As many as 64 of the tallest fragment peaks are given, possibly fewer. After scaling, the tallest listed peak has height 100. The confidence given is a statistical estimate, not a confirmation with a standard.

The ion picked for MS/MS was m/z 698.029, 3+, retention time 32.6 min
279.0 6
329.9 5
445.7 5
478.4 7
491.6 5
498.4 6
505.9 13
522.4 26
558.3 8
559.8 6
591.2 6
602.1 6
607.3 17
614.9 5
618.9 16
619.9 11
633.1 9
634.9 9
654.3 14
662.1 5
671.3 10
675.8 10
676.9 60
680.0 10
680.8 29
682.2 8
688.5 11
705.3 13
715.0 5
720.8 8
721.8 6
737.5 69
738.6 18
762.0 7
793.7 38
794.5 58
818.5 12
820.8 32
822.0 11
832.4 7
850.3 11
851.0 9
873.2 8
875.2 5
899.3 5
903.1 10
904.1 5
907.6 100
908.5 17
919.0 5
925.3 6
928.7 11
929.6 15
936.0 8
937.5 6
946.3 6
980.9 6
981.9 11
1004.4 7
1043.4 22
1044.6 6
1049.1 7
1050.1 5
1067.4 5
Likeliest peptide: MM(ox)NLIIM(ox)GLPGAGKGTQAEK (0.75); M(ox)MNLIIM(ox)GLPGAGKGTQAEK (0.25)
The fragments leave the site open.
Protein: Adenylate kinase (adk, A0A2T5IP74)
Neutral mass: 2091.065 Da
Marked peaks for the leading candidate:
633.1 → y6
818.5 → y8
946.3 → y10
1043.4 → y11
522.4 → y11(2+)
607.3 → y13(2+)
680.8 → y14(2+)
737.5 → y15(2+)
793.7 → y16(2+)
850.3 → y17(2+)
907.6 → y18(2+)
980.9 → y19(2+)
654.3 → y19(3+)
279.0 → b2
505.9 → b4
618.9 → b5
873.2 → b17(2+)
1044.6 → y11 M+1

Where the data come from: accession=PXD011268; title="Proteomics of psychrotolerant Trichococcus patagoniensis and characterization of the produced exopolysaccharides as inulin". The sample was prepared from Trichococcus patagoniensis. Sample conditions: strain: DSM 18806T; material: cells; treatment: growth at 30 °C; extract: French press lysate, in-gel tryptic digest; fraction: gel slice d. Protein cleavage by trypsin. Acquisition details: instrument LTQ Orbitrap, fragmentation CID. MS2 resolution: low (0.5 m/z tolerance).